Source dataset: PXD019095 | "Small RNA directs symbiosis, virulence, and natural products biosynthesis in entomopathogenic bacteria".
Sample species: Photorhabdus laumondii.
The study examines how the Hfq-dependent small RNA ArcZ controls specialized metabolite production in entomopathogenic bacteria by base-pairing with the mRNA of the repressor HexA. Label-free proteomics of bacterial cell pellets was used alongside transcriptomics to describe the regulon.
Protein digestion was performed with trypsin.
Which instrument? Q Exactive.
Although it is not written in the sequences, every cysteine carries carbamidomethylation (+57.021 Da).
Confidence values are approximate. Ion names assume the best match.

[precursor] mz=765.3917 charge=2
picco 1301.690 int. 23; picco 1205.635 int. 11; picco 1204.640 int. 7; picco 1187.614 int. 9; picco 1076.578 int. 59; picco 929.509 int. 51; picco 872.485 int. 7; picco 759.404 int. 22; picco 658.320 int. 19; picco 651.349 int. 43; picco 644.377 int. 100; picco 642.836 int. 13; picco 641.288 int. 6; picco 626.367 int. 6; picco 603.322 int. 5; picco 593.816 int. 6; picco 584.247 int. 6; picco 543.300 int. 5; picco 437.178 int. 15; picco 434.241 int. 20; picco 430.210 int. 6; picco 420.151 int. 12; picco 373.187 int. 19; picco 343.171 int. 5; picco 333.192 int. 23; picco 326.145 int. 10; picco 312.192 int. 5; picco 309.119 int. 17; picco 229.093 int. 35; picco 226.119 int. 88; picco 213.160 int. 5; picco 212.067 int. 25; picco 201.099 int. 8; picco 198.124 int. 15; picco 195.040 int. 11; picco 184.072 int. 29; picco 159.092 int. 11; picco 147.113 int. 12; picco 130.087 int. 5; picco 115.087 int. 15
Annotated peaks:
644.377: y5
226.119: internal PQ
1076.578: y9
929.509: y8
651.349: y11 2+
229.093: b2
212.067: b2-NH3
1301.690: y11
333.192: y2
759.404: y6
434.241: y3
658.320: internal PQFGID
373.187: internal PQF
309.119: b3-NH3
437.178: b4-NH3
198.124: internal PQ-CO
642.836: y11-NH3 2+
147.113: y1
159.092: imm(W)
326.145: b3
1187.614: y10-NH3
201.099: a2
872.485: y7
1204.640: y10
593.816: y10-H2O 2+
430.210: internal PQFG
584.247: b5-NH3
626.367: y5-H2O
130.087: y1-NH3
312.192: internal PLT
543.300: internal PQFGI
Ranking:
  NNPQFGIDPLTWK - 99%
Molecular formula: C71H104N18O20 | Intensity explained: 87% | Source protein: DUF945 family protein (GPY51_03915, A0A6L9JGS7) | Species: Photorhabdus laumondii